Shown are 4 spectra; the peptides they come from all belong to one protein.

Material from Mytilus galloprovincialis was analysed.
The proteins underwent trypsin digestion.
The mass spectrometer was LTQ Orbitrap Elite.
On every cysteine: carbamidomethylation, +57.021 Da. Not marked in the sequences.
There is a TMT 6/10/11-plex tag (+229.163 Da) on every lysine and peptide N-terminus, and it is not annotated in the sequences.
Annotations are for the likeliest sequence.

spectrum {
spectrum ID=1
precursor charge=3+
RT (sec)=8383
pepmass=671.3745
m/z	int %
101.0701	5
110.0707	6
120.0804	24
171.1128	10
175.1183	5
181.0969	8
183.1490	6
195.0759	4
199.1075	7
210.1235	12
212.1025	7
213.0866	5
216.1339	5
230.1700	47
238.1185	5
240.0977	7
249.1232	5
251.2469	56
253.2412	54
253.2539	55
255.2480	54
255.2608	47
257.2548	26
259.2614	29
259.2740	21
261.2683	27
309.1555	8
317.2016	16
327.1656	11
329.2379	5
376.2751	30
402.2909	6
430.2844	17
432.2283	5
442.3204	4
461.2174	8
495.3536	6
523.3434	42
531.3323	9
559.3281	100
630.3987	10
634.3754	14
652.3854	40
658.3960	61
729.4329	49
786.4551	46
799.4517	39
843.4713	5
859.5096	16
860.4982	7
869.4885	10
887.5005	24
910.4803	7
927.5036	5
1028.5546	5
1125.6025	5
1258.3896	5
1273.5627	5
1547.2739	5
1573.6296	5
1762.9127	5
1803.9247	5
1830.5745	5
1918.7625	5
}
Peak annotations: 376.2751: y1 +K | 523.3434: y2 +F | 652.3854: y3 +E | 799.4517: y4 +F | 927.5036: y5 +Q | 1028.5546: y6 +T | 1125.6025: y7 +P | 317.2016: b1 +S | 430.2844: b2 +L | 559.3281: b3 +E | 658.3960: b4 +V | 729.4329: b5 +A | 786.4551: b6 +G | 887.5005: b7 +T | 634.3754: y3-H2O | 910.4803: y5-NH3 | 869.4885: b7-H2O | 402.2909: a2 | 531.3323: a3 | 630.3987: a4 | 859.5096: a7 | 171.1128: internal VA | 181.0969: internal TP-H2O | 199.1075: internal TP | 309.1555: internal PTQ-H2O | 327.1656: internal PTQ | 101.0701: immonium Q | 120.0804: immonium F | 230.1700: tag ion
Likeliest peptide: SLEVAGTPTQFEFK (confident)

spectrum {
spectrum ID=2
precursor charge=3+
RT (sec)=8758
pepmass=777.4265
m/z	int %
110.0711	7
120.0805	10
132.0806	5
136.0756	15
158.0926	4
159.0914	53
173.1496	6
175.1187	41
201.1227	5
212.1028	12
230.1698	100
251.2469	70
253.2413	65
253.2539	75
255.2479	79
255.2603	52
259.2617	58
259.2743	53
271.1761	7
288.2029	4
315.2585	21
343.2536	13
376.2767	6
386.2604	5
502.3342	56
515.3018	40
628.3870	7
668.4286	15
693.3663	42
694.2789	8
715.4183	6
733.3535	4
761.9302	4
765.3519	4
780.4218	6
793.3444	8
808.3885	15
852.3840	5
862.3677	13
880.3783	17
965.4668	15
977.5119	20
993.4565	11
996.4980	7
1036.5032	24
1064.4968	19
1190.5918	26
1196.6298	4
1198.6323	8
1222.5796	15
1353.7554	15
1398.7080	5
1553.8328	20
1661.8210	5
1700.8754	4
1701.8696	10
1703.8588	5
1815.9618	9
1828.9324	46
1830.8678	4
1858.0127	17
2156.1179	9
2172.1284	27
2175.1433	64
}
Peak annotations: 175.1187: y1 +R | 288.2029: y2 +I | 502.3342: y4 +LT | 780.4218: y6 +YD | 996.4980: y8 +SE | 1353.7554: y9 +K | 1815.9618: y13 | 343.2536: b1 +I | 515.3018: b3 +GD | 628.3870: b4 +I | 715.4183: b5 +S | 977.5119: b7 +FD | 1828.9324: b12 | 158.0926: y1-NH3 | 271.1761: y2-NH3 | 315.2585: a1 | 120.0805: immonium F | 136.0756: immonium Y | 230.1698: tag ion
Likeliest peptide: IGDISFDKSEYDLTIR (confident)

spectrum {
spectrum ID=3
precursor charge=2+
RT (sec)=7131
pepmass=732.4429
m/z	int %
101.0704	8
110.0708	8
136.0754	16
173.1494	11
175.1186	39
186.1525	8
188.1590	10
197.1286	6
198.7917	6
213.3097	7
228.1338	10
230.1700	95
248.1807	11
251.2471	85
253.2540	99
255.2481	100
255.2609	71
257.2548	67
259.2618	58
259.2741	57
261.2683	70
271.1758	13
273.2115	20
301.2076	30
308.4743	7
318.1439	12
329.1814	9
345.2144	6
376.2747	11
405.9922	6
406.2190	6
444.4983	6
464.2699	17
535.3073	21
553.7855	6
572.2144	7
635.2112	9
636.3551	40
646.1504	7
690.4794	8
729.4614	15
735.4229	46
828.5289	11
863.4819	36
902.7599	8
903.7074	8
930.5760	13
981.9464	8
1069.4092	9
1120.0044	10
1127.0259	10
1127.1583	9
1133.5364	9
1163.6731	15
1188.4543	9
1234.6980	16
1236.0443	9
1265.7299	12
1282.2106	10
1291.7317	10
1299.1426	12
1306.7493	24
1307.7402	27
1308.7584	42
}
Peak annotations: 175.1186: y1 +R | 729.4614: y6 | 828.5289: y7 +V | 1163.6731: y10 +YAT | 301.2076: b1 +A | 464.2699: b2 +Y | 535.3073: b3 +A | 636.3551: b4 +T | 735.4229: b5 +V | 863.4819: b6 +Q | 271.1758: y2-NH3 | 273.2115: a1 | 329.1814: internal TVQ | 101.0704: immonium Q | 136.0754: immonium Y | 230.1700: tag ion
Likeliest peptide: AYATVQITVIR (confident)

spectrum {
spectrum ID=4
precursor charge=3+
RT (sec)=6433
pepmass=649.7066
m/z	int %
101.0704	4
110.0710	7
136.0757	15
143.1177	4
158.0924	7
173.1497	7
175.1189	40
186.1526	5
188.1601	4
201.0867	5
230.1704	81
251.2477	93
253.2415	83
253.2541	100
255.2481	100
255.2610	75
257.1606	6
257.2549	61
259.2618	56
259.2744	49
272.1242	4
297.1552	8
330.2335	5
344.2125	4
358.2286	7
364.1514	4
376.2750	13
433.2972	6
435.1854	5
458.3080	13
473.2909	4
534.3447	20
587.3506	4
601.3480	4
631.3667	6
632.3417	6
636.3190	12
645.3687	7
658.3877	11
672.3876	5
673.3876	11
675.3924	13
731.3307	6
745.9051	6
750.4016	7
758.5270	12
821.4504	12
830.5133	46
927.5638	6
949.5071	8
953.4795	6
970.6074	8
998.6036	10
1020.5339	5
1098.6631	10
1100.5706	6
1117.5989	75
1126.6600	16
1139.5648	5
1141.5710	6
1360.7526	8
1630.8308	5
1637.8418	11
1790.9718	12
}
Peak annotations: 175.1189: y1 +R | 458.3080: y4 +AIV | 587.3506: y5 +E | 658.3877: y6 +A | 821.4504: y7 +Y | 949.5071: y8 +Q | 1117.5989: y10 +PA | 358.2286: b1 +Q | 830.5133: b3 +KD | 927.5638: b4 +P | 998.6036: b5 +A | 1126.6600: b6 +Q | 645.3687: b7^2+ +Y | 1360.7526: b8 +A | 158.0924: y1-NH3 | 257.1606: y2-NH3 | 1100.5706: y10-NH3 | 330.2335: a1 | 970.6074: a5 | 1098.6631: a6 | 272.1242: internal AEA | 297.1552: internal PAQ | 364.1514: internal YAE | 435.1854: internal YAEA | 101.0704: immonium Q | 136.0757: immonium Y | 230.1704: tag ion
Likeliest peptide: QKDPAQYAEAIVR (confident)

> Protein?
Protocadherin Fat 4 (MGAL_10B040811, A0A8B6CNR6).